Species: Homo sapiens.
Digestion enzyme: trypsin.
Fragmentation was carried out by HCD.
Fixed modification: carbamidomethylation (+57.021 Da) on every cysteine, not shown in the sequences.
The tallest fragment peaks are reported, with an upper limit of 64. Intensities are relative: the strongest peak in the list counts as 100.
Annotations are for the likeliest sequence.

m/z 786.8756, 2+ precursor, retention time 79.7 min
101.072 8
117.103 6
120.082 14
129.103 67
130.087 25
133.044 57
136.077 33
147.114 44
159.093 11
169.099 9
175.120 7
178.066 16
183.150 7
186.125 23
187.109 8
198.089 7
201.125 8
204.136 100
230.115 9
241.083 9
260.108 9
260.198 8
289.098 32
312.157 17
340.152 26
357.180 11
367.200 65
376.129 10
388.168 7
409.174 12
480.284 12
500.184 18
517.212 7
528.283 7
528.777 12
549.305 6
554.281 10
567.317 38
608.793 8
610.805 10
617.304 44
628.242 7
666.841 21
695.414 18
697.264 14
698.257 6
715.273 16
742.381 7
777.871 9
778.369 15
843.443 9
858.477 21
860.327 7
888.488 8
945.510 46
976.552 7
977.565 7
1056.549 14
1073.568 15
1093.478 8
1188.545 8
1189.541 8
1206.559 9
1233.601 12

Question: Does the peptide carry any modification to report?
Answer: The answer is yes: cyclisation to pyroglutamate on the N-terminus.

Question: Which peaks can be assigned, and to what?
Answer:
m/z 147.114: y1 +K
m/z 204.136: y2 +G
m/z 367.200: y3 +Y
m/z 480.284: y4 +L
m/z 567.317: y5 +S
m/z 695.414: y6 +K
m/z 858.477: y7 +Y
m/z 945.510: y8 +S
m/z 1073.568: y9 +Q
m/z 1233.601: y10 +C
m/z 617.304: y10^2
m/z 666.841: y11^2 +V
m/z 241.083: b2 +(-17.03)-QE
m/z 340.152: b3 +V
m/z 500.184: b4 +C
m/z 628.242: b5 +Q
m/z 715.273: b6 +S
m/z 1093.478: b9 +YKS
m/z 1206.559: b10 +L
m/z 129.103: y1-H2O
m/z 130.087: y1-NH3
m/z 186.125: y2-H2O
m/z 187.109: y2-NH3
m/z 549.305: y5-H2O
m/z 1056.549: y9-NH3
m/z 528.283: y9-H2O^2
m/z 528.777: y9-NH3^2
m/z 608.793: y10-NH3^2
m/z 697.264: b6-H2O
m/z 860.327: b7-H2O
m/z 1188.545: b10-H2O
m/z 312.157: a3
m/z 777.871: precursor-H2O^2
m/z 778.369: precursor-NH3^2
m/z 201.125: SL internal
m/z 260.108: VC internal
m/z 289.098: CQ internal
m/z 376.129: CQS internal
m/z 388.168: VCQ internal
m/z 517.212: EVCQ internal
m/z 101.072: immonium Q
m/z 133.044: immonium C(cam)
m/z 136.077: immonium Y
m/z 1189.541: b10-H2O 13C

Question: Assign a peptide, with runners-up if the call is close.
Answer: {"(-17.03)-QEVCQSYKSLYGK": "99%"}

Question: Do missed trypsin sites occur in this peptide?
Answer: The count is 1, after K8.

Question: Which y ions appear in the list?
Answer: y1, y2, y3, y4, y5, y6, y7, y8, y9, y10 and y11.

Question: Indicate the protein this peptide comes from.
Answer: Annexin A6 (ANXA6, P08133), residues 56 to 68.

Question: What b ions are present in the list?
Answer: b2, b3, b4, b5, b6, b9 and b10.